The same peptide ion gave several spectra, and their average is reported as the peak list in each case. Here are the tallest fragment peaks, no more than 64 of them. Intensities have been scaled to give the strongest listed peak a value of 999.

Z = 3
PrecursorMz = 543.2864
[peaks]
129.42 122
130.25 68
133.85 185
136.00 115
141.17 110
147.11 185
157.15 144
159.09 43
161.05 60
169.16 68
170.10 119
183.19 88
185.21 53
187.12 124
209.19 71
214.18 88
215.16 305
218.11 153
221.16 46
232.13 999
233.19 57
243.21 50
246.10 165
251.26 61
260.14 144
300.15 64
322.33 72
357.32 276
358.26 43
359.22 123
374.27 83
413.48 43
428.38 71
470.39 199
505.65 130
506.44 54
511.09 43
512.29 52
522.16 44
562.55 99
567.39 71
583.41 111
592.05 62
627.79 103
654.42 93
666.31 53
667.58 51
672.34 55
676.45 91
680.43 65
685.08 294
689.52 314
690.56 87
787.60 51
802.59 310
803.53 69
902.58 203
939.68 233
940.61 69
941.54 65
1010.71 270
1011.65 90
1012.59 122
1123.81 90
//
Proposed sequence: C(+57.02)VNMIAHLFNAPIK
Assignment confidence: 0.99
Elemental formula: C73H118N20O18S2 | Cleavages seen: 8 of 13
Peak labels:
mz,ion
147.11,y1
357.32,y3
428.38,y4
689.52,y6
802.59,y7
1010.71,y9
1123.81,y10
562.55,y10++
374.27,b3
592.05,b10-H2O++
232.13,a2
260.14,b2 or y2
470.39,y8++ or b8++
685.08,b12++ or y12++
939.68,y8 or b8
358.26,y3 isotope
690.56,y6 isotope
803.53,y7 isotope
1011.65,y9 isotope

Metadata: In terms of species, the sample is from Zea mays. Fragmentation | HCD. Fragments were measured at unit resolution, so match them within 0.5 m/z.